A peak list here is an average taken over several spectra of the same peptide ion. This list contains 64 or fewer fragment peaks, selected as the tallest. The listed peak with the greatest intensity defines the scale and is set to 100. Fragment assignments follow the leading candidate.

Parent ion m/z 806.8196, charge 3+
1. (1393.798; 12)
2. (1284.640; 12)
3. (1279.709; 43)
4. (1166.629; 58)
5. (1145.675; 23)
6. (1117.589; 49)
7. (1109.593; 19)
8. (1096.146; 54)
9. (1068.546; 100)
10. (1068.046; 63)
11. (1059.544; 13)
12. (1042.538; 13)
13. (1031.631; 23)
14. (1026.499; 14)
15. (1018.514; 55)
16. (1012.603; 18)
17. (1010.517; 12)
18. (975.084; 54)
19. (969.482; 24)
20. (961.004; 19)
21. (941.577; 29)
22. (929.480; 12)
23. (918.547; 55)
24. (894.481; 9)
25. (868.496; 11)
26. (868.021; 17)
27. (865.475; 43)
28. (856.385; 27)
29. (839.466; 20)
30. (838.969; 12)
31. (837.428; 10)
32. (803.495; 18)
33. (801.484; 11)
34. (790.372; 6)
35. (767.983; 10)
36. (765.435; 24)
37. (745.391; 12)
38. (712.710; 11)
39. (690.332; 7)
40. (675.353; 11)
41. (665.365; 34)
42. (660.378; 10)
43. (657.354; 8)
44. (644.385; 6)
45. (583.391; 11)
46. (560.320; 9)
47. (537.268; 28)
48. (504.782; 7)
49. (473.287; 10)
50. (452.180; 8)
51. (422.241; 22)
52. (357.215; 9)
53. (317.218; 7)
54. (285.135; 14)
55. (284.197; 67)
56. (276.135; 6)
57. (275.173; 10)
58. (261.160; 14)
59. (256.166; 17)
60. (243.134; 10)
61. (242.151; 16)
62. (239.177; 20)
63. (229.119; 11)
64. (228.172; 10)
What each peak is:
m/z 767.983: y14(2+)
m/z 803.495: y15(2+) +A
m/z 868.021: y16(2+) +E
m/z 918.547: y17(2+) +T
m/z 975.084: y18(2+) +L
m/z 1031.631: y19(2+) +I
m/z 1096.146: y20(2+) +E
m/z 1145.675: y21(2+) +V
m/z 228.172: b2 +KV
m/z 357.215: b3 +E
m/z 583.391: b5 +IL
m/z 242.151: int(AGI)
Proposed sequence: KVEILTEAGINIVERVPLIVGR
Est. probability: 0.90
PTMs: none
Monoisotopic mass: 2417.4370 Da
Backbone bonds with an ion: 8 of 21
Source protein: GTP cyclohydrolase-2 (ribA, P0A7I7)
Order not fixed by the main ion series: G9-R22

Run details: Derived from Escherichia coli. Peptide fragmentation: HCD.